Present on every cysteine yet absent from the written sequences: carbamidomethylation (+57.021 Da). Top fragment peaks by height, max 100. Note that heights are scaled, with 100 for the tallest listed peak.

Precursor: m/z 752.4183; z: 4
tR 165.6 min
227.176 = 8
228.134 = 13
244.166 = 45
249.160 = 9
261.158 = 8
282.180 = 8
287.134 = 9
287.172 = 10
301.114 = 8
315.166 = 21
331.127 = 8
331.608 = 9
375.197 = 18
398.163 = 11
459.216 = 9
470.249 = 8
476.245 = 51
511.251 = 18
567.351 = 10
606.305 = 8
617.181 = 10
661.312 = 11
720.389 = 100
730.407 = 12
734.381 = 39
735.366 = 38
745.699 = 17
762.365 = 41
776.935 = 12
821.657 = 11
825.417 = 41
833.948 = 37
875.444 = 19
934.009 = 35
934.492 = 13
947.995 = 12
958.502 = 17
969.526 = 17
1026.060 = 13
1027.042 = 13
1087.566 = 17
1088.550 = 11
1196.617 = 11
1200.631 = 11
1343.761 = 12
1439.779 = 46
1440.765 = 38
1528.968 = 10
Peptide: EGTQLINSILASLNLPAAIEDLSGDKVPK (0.90)
PTMs: none | Precursor error: +5.2 ppm | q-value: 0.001 | Precursor neutral mass: 3005.644 Da
Annotation: {"y14++": 720.39, "y14": 1439.78, "y2": 244.17, "b8-H2O": 825.42, "y16++": 833.95, "y18++": 934.01, "internal INS": 315.17, "b5-H2O": 511.25, "y9": 958.50, "y10": 1087.57, "y19++": 969.53, "internal IN": 228.13, "y20++": 1026.06, "y7": 730.41, "y15++": 776.94, "b4-H2O": 398.16, "y11": 1200.63, "internal GTQ": 287.13, "internal LI": 227.18, "internal LPA": 282.18}

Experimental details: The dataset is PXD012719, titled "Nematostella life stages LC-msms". Source organism: Nematostella vectensis. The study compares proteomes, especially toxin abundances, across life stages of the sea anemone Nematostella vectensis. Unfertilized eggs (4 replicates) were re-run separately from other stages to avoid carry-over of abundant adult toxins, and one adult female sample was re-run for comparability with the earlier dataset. Digested with trypsin. The measurements used Q Exactive as the mass spectrometer and HCD for fragmentation.